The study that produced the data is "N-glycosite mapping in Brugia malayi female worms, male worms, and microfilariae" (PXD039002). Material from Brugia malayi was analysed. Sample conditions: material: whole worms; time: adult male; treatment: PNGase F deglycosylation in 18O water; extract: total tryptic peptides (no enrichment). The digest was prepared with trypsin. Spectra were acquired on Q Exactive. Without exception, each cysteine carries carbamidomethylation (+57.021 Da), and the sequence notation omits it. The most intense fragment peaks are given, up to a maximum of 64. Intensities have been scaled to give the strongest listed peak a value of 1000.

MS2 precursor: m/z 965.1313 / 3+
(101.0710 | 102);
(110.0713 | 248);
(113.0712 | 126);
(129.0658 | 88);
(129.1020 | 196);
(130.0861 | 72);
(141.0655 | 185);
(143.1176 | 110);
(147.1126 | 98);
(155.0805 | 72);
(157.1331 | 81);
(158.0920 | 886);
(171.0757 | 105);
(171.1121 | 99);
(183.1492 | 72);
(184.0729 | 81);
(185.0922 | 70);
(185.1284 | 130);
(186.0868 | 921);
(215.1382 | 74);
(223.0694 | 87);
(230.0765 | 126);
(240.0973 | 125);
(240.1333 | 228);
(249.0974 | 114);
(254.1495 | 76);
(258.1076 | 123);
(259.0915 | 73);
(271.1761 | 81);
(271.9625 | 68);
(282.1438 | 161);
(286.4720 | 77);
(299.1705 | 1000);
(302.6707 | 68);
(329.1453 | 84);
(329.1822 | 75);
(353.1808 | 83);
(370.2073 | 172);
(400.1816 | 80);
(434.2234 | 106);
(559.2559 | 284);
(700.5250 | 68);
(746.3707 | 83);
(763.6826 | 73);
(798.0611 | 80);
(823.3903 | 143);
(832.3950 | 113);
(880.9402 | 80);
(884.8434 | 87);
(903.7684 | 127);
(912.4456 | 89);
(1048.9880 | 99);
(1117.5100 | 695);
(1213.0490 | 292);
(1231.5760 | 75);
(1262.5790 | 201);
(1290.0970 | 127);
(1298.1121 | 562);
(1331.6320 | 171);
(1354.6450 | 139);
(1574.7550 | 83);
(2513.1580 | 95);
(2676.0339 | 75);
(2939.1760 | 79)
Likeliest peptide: NAIAVDNVEEQHEITLPSNEQQSEAK, 0.90
PTMs: none
Calculated monoisotopic mass: 2892.3737 Da
Precursor error: -0.6 ppm
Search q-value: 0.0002
Assigned peaks:
(101.0710 | 102) = imm Q;
(110.0713 | 248) = imm H;
(113.0712 | 126) = none;
(129.0658 | 88) = none;
(129.1020 | 196) = y1-H2O;
(130.0861 | 72) = y1-NH3;
(141.0655 | 185) = none;
(143.1176 | 110) = internal AV-CO;
(147.1126 | 98) = y1;
(155.0805 | 72) = none;
(157.1331 | 81) = internal AI-CO;
(158.0920 | 886) = a2;
(171.0757 | 105) = none;
(171.1121 | 99) = internal AV;
(183.1492 | 72) = none;
(184.0729 | 81) = none;
(185.0922 | 70) = internal PS;
(185.1284 | 130) = internal AI;
(186.0868 | 921) = b2;
(215.1382 | 74) = internal IT;
(223.0694 | 87) = none;
(230.0765 | 126) = internal DN;
(240.0973 | 125) = internal EQ-H2O;
(240.1333 | 228) = none;
(249.0974 | 114) = none;
(254.1495 | 76) = none;
(258.1076 | 123) = internal EQ;
(259.0915 | 73) = internal EE;
(271.1761 | 81) = a3;
(271.9625 | 68) = none;
(282.1438 | 161) = b3-NH3;
(286.4720 | 77) = none;
(299.1705 | 1000) = b3;
(302.6707 | 68) = none;
(329.1453 | 84) = internal VDN;
(329.1822 | 75) = y3-H2O;
(353.1808 | 83) = b4-NH3;
(370.2073 | 172) = b4;
(400.1816 | 80) = internal AVDN;
(434.2234 | 106) = y4;
(559.2559 | 284) = y10²⁺;
(700.5250 | 68) = none;
(746.3707 | 83) = none;
(763.6826 | 73) = none;
(798.0611 | 80) = none;
(823.3903 | 143) = b15-H2O²⁺;
(832.3950 | 113) = b15²⁺;
(880.9402 | 80) = none;
(884.8434 | 87) = none;
(903.7684 | 127) = none;
(912.4456 | 89) = none;
(1048.9880 | 99) = y18²⁺;
(1117.5100 | 695) = y10;
(1213.0490 | 292) = y21²⁺;
(1231.5760 | 75) = none;
(1262.5790 | 201) = y22²⁺;
(1290.0970 | 127) = none;
(1298.1121 | 562) = y23²⁺;
(1331.6320 | 171) = y12;
(1354.6450 | 139) = y24²⁺;
(1574.7550 | 83) = none;
(2513.1580 | 95) = none;
(2676.0339 | 75) = none;
(2939.1760 | 79) = none